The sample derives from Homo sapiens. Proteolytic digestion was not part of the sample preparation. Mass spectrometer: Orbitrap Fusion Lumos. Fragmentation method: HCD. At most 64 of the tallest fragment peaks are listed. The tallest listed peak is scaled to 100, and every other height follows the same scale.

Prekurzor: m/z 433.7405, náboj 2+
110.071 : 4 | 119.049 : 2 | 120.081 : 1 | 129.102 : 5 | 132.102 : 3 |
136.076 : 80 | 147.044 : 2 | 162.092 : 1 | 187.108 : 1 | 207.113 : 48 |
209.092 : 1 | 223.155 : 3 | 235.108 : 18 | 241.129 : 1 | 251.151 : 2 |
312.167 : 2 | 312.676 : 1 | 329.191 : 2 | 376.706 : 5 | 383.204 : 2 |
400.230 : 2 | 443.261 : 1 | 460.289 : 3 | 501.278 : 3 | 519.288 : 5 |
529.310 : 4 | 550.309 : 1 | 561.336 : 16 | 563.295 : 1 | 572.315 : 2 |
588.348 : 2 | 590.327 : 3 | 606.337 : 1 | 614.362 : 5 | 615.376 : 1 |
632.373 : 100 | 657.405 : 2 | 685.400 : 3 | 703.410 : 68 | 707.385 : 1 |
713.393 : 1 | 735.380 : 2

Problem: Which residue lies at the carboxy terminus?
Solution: That is leucine or isoleucine (L/I).

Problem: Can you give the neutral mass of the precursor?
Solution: 865.466 Da, calculated as (m/z − 1.00728) × 2.

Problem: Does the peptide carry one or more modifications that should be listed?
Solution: No, there is none to report.

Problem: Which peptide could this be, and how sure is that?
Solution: YAATRATL
Certainty: 0.99

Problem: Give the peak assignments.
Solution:
632.373 → y6
136.076 → immonium Y
703.410 → y7
207.113 → a2
235.108 → b2
561.336 → y5
614.362 → y6-H2O
132.102 → y1
460.289 → y4
685.400 → y7-H2O
735.380 → b7
329.191 → int(ATR)
400.230 → int(AATR)
563.295 → b5
707.385 → a7
443.261 → y4-NH3

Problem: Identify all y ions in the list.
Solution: y1, y4, y5, y6 and y7.